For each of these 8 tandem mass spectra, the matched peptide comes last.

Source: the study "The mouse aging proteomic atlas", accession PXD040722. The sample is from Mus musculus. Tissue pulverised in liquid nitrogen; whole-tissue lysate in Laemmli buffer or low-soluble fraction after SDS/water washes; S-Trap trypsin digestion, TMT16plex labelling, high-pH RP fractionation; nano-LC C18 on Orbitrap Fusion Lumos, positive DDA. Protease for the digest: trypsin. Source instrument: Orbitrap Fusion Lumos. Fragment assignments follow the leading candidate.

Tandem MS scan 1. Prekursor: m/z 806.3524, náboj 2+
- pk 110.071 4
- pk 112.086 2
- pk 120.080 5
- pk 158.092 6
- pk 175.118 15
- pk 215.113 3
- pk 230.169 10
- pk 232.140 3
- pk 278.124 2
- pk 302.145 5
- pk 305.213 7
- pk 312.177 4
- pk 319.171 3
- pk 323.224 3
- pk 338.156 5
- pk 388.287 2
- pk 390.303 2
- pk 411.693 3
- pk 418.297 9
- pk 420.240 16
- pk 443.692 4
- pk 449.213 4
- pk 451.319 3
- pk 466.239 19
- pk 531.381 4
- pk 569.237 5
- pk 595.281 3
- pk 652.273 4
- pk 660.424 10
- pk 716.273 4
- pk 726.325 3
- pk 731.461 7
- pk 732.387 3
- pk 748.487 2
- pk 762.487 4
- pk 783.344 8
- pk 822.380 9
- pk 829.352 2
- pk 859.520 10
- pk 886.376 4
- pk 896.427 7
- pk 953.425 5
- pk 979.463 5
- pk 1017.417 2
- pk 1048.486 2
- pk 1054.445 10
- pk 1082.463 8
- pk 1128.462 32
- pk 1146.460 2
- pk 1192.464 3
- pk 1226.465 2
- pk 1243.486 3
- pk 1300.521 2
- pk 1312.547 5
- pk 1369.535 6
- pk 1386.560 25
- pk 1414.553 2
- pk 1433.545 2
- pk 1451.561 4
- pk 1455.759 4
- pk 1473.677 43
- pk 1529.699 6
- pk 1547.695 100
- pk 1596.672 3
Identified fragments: 112.086 = imm R-NH3 | 120.080 = imm F | 158.092 = y1-NH3+ | 175.118 = y1+ | 215.113 = y2-NH3+ | 232.140 = y2+ | 302.145 = y3-NH3+ | 305.213 = whole tag | 319.171 = y3+ | 420.240 = b1+ | 449.213 = y4-NH3+ | 466.239 = y4+ | 569.237 = b2+ | 595.281 = y5+ | 652.273 = b3-CH4SO+ | 716.273 = b3+ | 726.325 = y6+ | 783.344 = y7+ | 822.380 = b5-CH4SO+ | 829.352 = b4+ | 886.376 = b5+ | 896.427 = y8+ | 953.425 = b6-CH4SO+ | 979.463 = y9-CH4SO+ | 1017.417 = b6+ | 1082.463 = b7-CH4SO+ | 1128.462 = y10-CH4SO+ | 1146.460 = b7+ | 1192.464 = y10+
Peptide call: [+304.2071]-DC[+45.9877]M[+15.9949]LGMEFSGR
Probability correct: 0.90
Close rivals: none in contention

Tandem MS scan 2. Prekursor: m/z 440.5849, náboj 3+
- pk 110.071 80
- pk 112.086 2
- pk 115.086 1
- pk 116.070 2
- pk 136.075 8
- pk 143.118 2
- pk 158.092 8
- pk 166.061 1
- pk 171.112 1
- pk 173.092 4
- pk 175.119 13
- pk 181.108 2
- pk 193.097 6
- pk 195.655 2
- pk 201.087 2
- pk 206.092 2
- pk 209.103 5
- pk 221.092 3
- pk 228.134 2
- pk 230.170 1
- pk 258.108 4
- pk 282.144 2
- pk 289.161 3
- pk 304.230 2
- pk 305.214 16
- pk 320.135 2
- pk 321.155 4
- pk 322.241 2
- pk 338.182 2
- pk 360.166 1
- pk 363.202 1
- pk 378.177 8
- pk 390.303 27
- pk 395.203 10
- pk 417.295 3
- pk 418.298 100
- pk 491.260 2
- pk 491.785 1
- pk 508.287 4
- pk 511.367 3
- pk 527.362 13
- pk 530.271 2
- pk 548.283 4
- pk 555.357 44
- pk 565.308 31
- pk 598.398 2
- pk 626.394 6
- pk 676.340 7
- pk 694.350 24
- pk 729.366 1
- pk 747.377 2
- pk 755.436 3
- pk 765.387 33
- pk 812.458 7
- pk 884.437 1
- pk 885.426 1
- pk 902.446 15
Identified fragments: 110.071 = imm H | 112.086 = imm R-NH3 | 136.075 = imm Y | 143.118 = internal GL-CO | 158.092 = y1-NH3+ | 171.112 = internal GL | 173.092 = internal AE-CO | 175.119 = y1+ | 181.108 = internal HA-CO | 193.097 = internal GY-CO | 201.087 = internal AE | 209.103 = internal HA | 221.092 = internal GY | 228.134 = internal GLG | 258.108 = internal AEG | 305.214 = whole tag | 321.155 = y2-NH3+ | 338.182 = y2+ | 378.177 = y3-NH3+ | 390.303 = a1+ | 395.203 = y3+ | 418.298 = b1+ | 491.260 = y4-NH3+ | 491.785 = b7++ | 508.287 = y4+ | 527.362 = a2+ | 548.283 = y5-NH3+ | 555.357 = b2+ | 565.308 = y5+ | 598.398 = a3+ | 626.394 = b3+ | 676.340 = y6-H2O+ | 694.350 = y6+ | 747.377 = y7-H2O+ | 755.436 = b4+ | 765.387 = y7+ | 812.458 = b5+ | 884.437 = y8-H2O+ | 885.426 = y8-NH3+ | 902.446 = y8+
Peptide call: [TMTpro]-IHAEGLGYR
Probability correct: 0.99
Close rivals: none in contention
Modifications: a TMTpro tag on the N-terminus | Precursor error: +0.8 ppm | Backbone bonds with an ion: 8 of 8

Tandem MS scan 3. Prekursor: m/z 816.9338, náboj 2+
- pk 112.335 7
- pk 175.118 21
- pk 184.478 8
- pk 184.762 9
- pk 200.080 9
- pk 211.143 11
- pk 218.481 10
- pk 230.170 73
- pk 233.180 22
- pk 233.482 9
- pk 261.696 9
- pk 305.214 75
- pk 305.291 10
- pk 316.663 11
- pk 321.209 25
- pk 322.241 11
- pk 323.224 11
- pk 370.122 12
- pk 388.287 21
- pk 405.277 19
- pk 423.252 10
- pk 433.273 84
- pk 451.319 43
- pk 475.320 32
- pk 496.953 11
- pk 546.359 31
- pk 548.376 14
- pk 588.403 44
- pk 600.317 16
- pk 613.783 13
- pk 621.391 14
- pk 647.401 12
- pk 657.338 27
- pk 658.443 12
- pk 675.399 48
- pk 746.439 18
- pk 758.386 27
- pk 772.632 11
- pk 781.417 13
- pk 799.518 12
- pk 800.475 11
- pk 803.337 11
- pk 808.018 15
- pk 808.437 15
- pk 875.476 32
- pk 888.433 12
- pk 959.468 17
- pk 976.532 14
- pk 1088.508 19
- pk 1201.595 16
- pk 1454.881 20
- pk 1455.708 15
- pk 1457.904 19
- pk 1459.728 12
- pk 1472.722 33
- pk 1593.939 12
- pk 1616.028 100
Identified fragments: 305.214 = whole tag | 405.277 = a1+ | 433.273 = b1+ | 451.319 = y1+ | 546.359 = b2+ | 600.317 = y2+ | 647.401 = a3+ | 657.338 = y3+ | 675.399 = b3+ | 746.439 = b4+ | 758.386 = y4+ | 875.476 = b5+ | 976.532 = b6+
Peptide call: [+304.2071]-QLEAETGC[+45.9877]K[+304.2071]
Probability correct: 0.90
Close rivals: none in contention

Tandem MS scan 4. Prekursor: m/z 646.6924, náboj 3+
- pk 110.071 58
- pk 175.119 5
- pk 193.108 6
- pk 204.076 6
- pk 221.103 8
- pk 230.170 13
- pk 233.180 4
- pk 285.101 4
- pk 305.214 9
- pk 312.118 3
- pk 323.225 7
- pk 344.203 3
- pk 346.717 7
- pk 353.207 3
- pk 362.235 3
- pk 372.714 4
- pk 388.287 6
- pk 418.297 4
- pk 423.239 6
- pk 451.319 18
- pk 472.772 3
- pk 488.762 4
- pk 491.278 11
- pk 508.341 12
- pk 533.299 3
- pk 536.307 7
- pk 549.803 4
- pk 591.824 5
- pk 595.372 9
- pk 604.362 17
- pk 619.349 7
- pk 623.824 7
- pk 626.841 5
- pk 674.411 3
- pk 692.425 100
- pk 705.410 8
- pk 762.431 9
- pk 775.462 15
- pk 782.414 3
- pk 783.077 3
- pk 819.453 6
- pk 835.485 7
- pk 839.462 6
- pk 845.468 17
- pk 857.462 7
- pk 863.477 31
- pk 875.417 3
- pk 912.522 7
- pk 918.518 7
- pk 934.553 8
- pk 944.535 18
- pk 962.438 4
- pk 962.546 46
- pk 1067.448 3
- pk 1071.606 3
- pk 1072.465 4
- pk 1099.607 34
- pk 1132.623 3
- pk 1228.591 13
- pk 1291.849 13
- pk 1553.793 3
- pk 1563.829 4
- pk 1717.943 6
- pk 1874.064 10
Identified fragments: 110.071 = imm H | 285.101 = internal HM[Oxidation] | 305.214 = whole tag | 346.717 = y4++ | 362.235 = b1+ | 451.319 = y1+ | 488.762 = y6++ | 491.278 = b2+ | 508.341 = y2+ | 595.372 = y3+ | 604.362 = b3+ | 623.824 = b9++ | 674.411 = y4-H2O+ | 692.425 = y4+ | 705.410 = b4+ | 762.431 = b5+ | 775.462 = y5-CH4SO+ | 835.485 = a6+ | 839.462 = y5+ | 845.468 = b6-H2O+ | 863.477 = b6+ | 912.522 = y6-CH4SO+ | 934.553 = a7+ | 944.535 = b7-H2O+ | 962.546 = b7+ | 1071.606 = a8+ | 1099.607 = b8+
Peptide call: [TMTpro]-GEITGTVHM[Oxidation]PSGK[TMTpro]
Probability correct: 0.99
Close rivals: none in contention
Modifications: a TMTpro tag on the N-terminus, oxidation on M9 and a TMTpro tag on K13 | Precursor error: +0.8 ppm | Backbone bonds with an ion: 12 of 12

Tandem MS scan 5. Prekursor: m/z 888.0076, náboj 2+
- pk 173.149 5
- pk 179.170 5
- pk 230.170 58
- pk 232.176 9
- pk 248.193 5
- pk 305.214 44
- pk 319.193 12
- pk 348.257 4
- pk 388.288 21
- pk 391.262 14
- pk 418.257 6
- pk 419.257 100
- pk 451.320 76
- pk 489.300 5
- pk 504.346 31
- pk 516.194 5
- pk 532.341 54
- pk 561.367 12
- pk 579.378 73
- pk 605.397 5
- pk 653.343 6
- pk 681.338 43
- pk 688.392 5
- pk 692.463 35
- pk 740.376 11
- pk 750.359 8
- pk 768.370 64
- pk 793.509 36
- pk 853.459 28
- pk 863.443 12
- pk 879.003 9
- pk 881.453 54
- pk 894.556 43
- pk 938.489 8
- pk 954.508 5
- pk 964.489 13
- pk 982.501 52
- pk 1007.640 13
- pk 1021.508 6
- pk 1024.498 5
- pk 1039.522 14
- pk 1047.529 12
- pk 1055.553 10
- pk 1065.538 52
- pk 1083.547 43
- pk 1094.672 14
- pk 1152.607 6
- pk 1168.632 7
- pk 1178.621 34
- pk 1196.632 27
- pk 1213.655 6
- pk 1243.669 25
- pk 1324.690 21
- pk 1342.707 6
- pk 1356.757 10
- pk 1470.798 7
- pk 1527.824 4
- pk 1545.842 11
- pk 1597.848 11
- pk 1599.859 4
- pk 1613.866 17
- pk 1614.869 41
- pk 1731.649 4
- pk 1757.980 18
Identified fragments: 305.214 = whole tag | 391.262 = a1+ | 419.257 = b1+ | 451.320 = y1+ | 504.346 = a2+ | 532.341 = b2+ | 561.367 = y2-H2O+ | 579.378 = y2+ | 653.343 = a3+ | 681.338 = b3+ | 692.463 = y3+ | 740.376 = a4+ | 750.359 = b4-H2O+ | 768.370 = b4+ | 793.509 = y4+ | 853.459 = a5+ | 863.443 = b5-H2O+ | 879.003 = precursor-H2O++ | 881.453 = b5+ | 894.556 = y5+ | 954.508 = a6+ | 964.489 = b6-H2O+ | 982.501 = b6+ | 1007.640 = y6+ | 1055.553 = a7+ | 1065.538 = b7-H2O+ | 1083.547 = b7+ | 1094.672 = y7+ | 1168.632 = a8+ | 1178.621 = b8-H2O+ | 1196.632 = b8+ | 1243.669 = y8+ | 1324.690 = b9+ | 1356.757 = y9+
Peptide call: [+304.2071]-NIC[+45.9877]SLTTIQK[+304.2071]
Probability correct: 0.90
Close rivals: none in contention

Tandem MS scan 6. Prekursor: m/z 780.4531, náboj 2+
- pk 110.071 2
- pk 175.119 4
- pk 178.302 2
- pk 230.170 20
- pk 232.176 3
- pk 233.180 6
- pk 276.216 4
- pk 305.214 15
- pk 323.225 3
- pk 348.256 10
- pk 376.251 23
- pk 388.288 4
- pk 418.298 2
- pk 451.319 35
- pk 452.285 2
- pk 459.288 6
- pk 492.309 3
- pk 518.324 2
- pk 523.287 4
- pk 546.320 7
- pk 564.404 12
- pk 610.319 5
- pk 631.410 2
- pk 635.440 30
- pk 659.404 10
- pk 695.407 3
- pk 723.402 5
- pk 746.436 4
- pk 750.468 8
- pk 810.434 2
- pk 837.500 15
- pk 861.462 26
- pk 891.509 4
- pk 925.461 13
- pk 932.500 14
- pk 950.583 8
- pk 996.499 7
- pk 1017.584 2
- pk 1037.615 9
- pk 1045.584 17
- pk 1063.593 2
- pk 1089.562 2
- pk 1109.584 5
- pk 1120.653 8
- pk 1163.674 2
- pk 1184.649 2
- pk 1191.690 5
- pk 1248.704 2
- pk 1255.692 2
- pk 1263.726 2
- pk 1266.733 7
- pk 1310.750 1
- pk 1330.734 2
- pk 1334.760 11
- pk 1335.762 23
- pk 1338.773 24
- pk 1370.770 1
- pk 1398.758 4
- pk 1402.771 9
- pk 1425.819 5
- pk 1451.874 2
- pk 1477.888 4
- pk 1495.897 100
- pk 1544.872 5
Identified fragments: 305.214 = whole tag | 348.256 = a1+ | 376.251 = b1+ | 451.319 = y1+ | 459.288 = b2-CH4SO+ | 523.287 = b2+ | 546.320 = b3-CH4SO+ | 564.404 = y2+ | 610.319 = b3+ | 635.440 = y3+ | 659.404 = b4-CH4SO+ | 695.407 = a4+ | 723.402 = b4+ | 746.436 = b5-CH4SO+ | 750.468 = y4+ | 810.434 = b5+ | 837.500 = y5+ | 861.462 = b6-CH4SO+ | 925.461 = b6+ | 932.500 = b7-CH4SO+ | 950.583 = y6+ | 996.499 = b7+ | 1037.615 = y7+ | 1045.584 = b8-CH4SO+ | 1109.584 = b8+ | 1120.653 = y8-CH4SO+ | 1184.649 = y8+
Peptide call: [TMTpro]-AM[Oxidation]SLSDALK[TMTpro]
Probability correct: 0.99
Close rivals: none in contention
Modifications: a TMTpro tag on the N-terminus, oxidation on M2 and a TMTpro tag on K9 | Precursor error: +2.0 ppm | Backbone bonds with an ion: 8 of 8

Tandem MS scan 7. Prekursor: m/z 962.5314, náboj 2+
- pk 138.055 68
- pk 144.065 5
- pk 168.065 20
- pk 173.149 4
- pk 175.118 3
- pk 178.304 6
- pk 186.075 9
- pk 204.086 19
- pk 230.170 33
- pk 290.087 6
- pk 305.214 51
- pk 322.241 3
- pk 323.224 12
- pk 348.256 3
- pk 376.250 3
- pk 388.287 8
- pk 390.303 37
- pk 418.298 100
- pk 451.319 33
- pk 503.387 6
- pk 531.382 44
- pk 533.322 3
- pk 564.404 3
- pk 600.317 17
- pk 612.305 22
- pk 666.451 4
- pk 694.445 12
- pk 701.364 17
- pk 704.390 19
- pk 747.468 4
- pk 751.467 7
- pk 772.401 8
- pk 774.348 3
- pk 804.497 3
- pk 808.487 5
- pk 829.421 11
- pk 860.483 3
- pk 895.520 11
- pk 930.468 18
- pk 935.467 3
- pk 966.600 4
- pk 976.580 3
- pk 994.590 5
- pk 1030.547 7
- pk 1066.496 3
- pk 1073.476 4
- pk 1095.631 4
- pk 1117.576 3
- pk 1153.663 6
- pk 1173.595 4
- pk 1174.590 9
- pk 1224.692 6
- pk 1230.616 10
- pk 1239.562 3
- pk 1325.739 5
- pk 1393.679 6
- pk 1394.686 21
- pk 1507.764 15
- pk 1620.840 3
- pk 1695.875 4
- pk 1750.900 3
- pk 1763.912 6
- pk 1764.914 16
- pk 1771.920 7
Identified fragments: 305.214 = whole tag | 390.303 = a1+ | 418.298 = b1+ | 451.319 = y1+ | 503.387 = a2+ | 531.382 = b2+ | 600.317 = y2+ | 666.451 = a3+ | 694.445 = b3+ | 701.364 = y3+ | 751.467 = b4+ | 772.401 = y4+ | 808.487 = b5+ | 829.421 = y5+ | 895.520 = b6+ | 930.468 = y6+ | 966.600 = a7+ | 976.580 = b7-H2O+ | 994.590 = b7+ | 1095.631 = b8+ | 1173.595 = y9+ | 1230.616 = y10+ | 1393.679 = y11+
Peptide call: [+304.2071]-IIYGGSVTGATC[+45.9877]K[+304.2071]
Probability correct: 0.90
Close rivals: none in contention

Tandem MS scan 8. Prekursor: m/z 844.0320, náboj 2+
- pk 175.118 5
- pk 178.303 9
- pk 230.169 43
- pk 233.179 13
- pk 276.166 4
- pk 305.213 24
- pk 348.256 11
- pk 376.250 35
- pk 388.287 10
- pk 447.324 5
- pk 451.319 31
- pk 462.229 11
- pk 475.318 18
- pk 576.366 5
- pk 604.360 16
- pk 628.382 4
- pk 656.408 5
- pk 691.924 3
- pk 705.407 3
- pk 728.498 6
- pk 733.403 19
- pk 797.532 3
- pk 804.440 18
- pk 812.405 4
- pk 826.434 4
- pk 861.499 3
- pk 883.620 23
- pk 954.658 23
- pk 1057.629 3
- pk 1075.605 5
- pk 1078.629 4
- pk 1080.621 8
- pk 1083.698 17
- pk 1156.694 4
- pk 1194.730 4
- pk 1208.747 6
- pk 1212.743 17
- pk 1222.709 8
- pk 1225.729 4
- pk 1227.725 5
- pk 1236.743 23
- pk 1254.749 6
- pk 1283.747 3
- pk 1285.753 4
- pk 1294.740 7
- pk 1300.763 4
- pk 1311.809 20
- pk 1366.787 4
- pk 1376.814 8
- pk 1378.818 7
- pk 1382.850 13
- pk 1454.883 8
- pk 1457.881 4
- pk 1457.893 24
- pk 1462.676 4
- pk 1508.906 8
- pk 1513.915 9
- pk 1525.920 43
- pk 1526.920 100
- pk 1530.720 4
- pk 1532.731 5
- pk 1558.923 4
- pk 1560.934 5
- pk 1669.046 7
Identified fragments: 305.213 = whole tag | 348.256 = a1+ | 376.250 = b1+ | 447.324 = a2+ | 451.319 = y1+ | 475.318 = b2+ | 576.366 = a3+ | 604.360 = b3+ | 656.408 = y6++ | 705.407 = a4+ | 733.403 = b4+ | 804.440 = b5+ | 883.620 = y2+ | 954.658 = y3+ | 1083.698 = y4+ | 1194.730 = y5-H2O+ | 1208.747 = a6+ | 1212.743 = y5+ | 1236.743 = b6+ | 1311.809 = y6+
Peptide call: [TMTpro]-AVEEAK[TMTpro]K[TMTpro]
Probability correct: 0.99
Close rivals: none in contention
Modifications: a TMTpro tag on the N-terminus, a TMTpro tag on K6 and a TMTpro tag on K7 | Precursor error: -0.2 ppm | Backbone bonds with an ion: 6 of 6